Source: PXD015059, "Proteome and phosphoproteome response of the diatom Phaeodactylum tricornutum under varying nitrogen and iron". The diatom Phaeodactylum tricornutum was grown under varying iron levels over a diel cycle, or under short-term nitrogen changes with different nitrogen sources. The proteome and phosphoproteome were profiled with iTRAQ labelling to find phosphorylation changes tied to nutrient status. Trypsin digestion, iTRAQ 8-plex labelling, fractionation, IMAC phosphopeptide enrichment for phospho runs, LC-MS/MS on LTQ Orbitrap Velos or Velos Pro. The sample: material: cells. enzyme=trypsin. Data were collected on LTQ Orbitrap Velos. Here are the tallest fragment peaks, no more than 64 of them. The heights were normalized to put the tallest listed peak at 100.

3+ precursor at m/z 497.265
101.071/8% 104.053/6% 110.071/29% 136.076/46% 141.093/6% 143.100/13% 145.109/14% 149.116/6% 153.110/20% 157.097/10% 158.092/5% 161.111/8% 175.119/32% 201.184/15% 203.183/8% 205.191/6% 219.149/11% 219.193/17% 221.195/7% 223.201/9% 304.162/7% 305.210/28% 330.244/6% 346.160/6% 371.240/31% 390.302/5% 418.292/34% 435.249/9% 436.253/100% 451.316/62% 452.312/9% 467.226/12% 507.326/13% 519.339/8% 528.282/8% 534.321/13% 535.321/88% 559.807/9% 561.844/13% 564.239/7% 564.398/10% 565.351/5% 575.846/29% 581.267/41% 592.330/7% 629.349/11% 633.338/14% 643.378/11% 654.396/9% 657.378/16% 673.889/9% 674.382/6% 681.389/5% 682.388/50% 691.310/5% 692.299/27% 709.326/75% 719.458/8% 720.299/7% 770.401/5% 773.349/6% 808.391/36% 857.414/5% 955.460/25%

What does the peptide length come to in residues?
Number of residues: 9.

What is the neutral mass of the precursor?
1488.773 Da, the result of (m/z minus 1.00728) times 3.

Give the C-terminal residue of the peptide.
Arginine, i.e. R.

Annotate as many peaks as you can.
101.071 immonium Q | 104.053 immonium M | 136.076 immonium Y | 158.092 y1-NH3 | 175.119 y1 | 304.162 y2 | 305.210 tag ion | 346.160 y5-H2O 2+ | 436.253 b1 | 467.226 y3 | 507.326 a2 | 535.321 b2 | 564.239 y4-NH3 | 581.267 y4 | 654.396 a3 | 682.388 b3 | 691.310 y5-H2O | 692.299 y5-NH3 | 709.326 y5 | 808.391 y6 | 955.460 y7

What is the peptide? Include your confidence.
{"(+304.21)-MVFVQNYER": "99%"}

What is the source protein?
Uncharacterized protein (PTTT1_LOCUS30580, A0A8J9X5B4), residues 117 to 125.

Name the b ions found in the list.
b1, b2 and b3.